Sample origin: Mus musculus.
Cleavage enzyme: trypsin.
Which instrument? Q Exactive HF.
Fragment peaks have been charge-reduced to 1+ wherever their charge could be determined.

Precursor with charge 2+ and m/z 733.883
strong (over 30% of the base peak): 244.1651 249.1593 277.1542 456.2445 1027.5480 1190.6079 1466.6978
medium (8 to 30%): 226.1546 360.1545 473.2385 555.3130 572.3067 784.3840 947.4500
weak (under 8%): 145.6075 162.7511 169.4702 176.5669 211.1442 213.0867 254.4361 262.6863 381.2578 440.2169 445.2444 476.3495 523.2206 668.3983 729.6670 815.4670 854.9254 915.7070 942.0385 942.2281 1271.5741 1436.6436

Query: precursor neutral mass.
Using (m/z − 1.00728) × 2, the mass is 1465.751 Da.

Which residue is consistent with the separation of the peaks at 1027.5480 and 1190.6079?
Measured gap 163.0599 versus residue mass 163.0633: a match to tyrosine (Y).

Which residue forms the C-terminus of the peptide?
K, lysine.

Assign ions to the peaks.
244.1651 y2
456.2445 y4
555.3130 y5
668.3983 y6
815.4670 y7
1027.5480 y9
1190.6079 y10
277.1542 b2
440.2169 b3
226.1546 y2-H2O
249.1593 a2
213.0867 int PD
360.1545 int PDF
473.2385 int PDFI
523.2206 int YPDF
572.3067 int PDFIV

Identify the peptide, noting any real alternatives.
IYYPDFIVPDPK
Est. probability: 0.99
Lower-ranked matches: none